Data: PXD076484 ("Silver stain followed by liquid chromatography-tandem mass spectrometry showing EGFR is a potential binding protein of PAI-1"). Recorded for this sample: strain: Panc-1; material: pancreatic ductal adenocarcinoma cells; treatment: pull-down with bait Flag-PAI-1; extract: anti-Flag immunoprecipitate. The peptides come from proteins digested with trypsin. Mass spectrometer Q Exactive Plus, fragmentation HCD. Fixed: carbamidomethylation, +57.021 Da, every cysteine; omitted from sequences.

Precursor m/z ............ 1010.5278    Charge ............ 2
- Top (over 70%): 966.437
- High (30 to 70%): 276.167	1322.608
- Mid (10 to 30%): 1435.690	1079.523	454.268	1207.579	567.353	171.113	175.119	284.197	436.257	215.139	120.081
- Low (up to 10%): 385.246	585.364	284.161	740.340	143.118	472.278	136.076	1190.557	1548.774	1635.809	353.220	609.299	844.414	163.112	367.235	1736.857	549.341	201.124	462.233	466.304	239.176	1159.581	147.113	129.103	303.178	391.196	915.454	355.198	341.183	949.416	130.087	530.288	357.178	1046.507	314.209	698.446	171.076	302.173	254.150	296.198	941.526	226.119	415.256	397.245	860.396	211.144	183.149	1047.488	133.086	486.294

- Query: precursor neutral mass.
  From (m/z − 1.00728) × 2 we get 2019.041 Da.

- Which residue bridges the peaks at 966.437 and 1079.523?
  Subtraction gives 113.086, which matches the residue mass of leucine or isoleucine (L/I) (113.084).

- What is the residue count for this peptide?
  It contains 18 residues.

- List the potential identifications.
  AVITSLLDQIPEMFADTR
Estimated confidence: near certain, 99%

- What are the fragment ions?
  [(966.44, "y8"), (276.17, "y2"), (1322.61, "y11"), (1435.69, "y12"), (1079.52, "y9"), (454.27, "b5-H2O"), (1207.58, "y10"), (567.35, "b6-H2O"), (171.11, "b2"), (175.12, "y1"), (284.20, "b3"), (215.14, "internal IT"), (120.08, "imm F"), (385.25, "b4"), (585.36, "b6"), (284.16, "internal ITS-H2O"), (740.34, "y6"), (143.12, "a2"), (472.28, "b5"), (1190.56, "y10-NH3"), (1548.77, "y13"), (1635.81, "y14"), (609.30, "y5"), (367.24, "b4-H2O"), (1736.86, "y15"), (201.12, "internal SL"), (462.23, "y4"), (391.20, "y3"), (949.42, "y8-NH3"), (357.18, "internal LDQ"), (314.21, "internal VIT"), (698.45, "b7"), (302.17, "internal ITS"), (296.20, "internal VIT-H2O"), (941.53, "b9"), (415.26, "internal ITSL"), (211.14, "internal IP"), (183.15, "internal IP-CO")]

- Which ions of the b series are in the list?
  b2, b3, b4, b5, b6, b7 and b9.

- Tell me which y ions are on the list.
  y1, y2, y3, y4, y5, y6, y8, y9, y10, y11, y12, y13, y14 and y15.

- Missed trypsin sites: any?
  Count: 0.